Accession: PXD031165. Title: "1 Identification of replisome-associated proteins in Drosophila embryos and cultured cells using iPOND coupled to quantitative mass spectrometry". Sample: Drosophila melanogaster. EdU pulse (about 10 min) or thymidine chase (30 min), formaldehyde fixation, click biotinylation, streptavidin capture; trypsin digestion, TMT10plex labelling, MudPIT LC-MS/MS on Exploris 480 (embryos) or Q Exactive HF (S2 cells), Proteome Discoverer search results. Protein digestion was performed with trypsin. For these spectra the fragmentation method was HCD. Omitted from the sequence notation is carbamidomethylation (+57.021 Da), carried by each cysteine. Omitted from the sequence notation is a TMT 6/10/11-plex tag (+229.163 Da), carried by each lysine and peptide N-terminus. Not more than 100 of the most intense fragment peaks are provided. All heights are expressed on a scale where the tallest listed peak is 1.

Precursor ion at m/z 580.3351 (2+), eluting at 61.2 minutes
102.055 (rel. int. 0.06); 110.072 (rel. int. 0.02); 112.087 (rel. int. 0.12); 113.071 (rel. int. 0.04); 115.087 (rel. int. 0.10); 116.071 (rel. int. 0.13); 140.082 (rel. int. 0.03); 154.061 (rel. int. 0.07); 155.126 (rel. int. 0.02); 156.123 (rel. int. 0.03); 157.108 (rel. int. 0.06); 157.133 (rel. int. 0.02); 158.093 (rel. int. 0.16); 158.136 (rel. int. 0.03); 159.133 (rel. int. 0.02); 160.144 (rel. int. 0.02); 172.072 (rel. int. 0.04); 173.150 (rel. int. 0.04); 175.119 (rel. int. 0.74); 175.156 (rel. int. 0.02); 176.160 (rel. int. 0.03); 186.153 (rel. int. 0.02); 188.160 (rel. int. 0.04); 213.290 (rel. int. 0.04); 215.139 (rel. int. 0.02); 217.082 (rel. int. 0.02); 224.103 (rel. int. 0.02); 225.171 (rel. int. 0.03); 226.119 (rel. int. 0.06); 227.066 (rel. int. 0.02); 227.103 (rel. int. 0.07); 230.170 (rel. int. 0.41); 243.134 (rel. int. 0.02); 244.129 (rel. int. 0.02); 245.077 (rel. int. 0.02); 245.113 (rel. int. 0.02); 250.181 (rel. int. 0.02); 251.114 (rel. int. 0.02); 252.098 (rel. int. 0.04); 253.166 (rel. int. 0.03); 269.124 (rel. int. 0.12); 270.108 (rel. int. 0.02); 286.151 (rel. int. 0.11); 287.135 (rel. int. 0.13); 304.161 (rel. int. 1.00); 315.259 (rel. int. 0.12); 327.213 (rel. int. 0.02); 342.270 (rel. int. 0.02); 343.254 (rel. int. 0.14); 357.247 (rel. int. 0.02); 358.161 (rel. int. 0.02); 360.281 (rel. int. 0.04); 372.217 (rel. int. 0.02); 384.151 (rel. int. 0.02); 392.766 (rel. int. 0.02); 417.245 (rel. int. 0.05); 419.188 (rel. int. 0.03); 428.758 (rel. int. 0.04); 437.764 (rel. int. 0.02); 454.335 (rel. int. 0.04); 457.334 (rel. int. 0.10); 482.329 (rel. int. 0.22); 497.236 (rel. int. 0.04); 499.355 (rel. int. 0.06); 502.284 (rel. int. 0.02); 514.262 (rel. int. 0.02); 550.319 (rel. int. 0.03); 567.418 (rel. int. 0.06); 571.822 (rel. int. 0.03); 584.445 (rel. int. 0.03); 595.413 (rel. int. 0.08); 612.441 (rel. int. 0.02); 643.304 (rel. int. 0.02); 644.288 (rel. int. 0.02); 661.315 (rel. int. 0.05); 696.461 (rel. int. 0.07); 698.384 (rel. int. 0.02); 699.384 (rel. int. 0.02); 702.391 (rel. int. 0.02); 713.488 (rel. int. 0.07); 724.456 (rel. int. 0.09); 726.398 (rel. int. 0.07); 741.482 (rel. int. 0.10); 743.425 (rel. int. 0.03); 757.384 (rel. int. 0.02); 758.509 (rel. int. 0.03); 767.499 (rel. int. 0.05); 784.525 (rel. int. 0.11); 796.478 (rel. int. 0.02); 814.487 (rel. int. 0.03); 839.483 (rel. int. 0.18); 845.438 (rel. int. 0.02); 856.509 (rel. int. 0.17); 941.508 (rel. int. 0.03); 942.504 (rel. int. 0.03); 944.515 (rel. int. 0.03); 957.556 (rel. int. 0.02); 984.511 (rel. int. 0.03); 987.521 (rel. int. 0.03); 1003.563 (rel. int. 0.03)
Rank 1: IRLEDER
Confidence: 0.95
Other contenders: none found
Modified residues: only the fixed ones; Chemical formula: C46[13C]4H87N14[15N]O16; Share of listed intensity explained: 65%; Bonds covered: 6 of 6
Matched peaks: y1 = 175.12, y2 = 304.16, y3 = 419.19, y5 = 661.32, b1 = 343.25, b2 = 499.36, b3 = 612.44, b4 = 741.48, b5 = 856.51, b5^2 = 428.76, y1-H2O = 157.11, y1-NH3 = 158.09, y2-H2O = 286.15, y2-NH3 = 287.14, y5-H2O = 643.30, y5-NH3 = 644.29, b2-NH3 = 482.33, b3-NH3 = 595.41, b4-NH3 = 724.46, b5-NH3 = 839.48, a1 = 315.26, a3 = 584.45, a4 = 713.49, prec-NH3^2 = 571.82, internal LE-CO = 215.14, internal ED-CO = 217.08, internal ED-H2O = 227.07, internal LE = 243.13, internal ED = 245.08, internal LED = 358.16, internal RLED = 514.26, imm(E) = 102.06, imm(R-NH3) = 112.09, intact tag = 230.17